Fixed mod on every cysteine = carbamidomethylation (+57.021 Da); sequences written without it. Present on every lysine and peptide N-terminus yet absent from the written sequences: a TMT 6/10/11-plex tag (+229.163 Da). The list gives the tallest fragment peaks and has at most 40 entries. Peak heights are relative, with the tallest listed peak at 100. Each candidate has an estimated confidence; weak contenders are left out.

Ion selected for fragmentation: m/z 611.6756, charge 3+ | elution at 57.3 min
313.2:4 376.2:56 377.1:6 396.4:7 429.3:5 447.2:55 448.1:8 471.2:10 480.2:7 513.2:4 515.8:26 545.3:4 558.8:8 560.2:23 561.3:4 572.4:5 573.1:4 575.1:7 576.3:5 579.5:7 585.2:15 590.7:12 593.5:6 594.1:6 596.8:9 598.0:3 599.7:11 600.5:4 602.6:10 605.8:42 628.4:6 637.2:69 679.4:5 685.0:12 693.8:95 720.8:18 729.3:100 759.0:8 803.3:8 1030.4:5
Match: SGENAASLANELAK (prob. 90%)
Modified residues: only the fixed ones
Molecular formula: C72[13C]8H135N19[15N]2O27
Calculated monoisotopic mass: 1832.0045 Da
Precursor error: +0.2 ppm
Bonds covered: 5 of 13
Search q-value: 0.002
Species: Mus musculus
Precursor neutral mass: 1832.005 Da
Residues the ladder does not order: S1-L8, N10-E11
Fragment matches:
ion	m/z
y1	376.2
y1 iso1	377.1
y2	447.2
y2 iso1	448.1
b8-H2O++	471.2
b8++	480.2
b9++	515.8
y3	560.2
y3 iso1	561.3
y10-H2O++	599.7
prec-H2O+++	605.8
b11++	637.2
b12++	693.8
b13-H2O++ or b13-NH3++	720.8
b13++	729.3
y5	803.3
b9	1030.4

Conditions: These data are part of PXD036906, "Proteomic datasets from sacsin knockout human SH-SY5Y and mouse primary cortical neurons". Sample origin: Mus musculus. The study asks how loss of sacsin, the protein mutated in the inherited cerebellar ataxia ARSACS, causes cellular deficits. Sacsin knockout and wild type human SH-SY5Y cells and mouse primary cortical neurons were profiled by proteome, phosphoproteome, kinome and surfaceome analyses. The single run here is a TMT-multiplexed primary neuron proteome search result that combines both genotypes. Enzyme used for proteolysis: trypsin. These are CID spectra. Fragment m/z values are accurate only to about 0.5.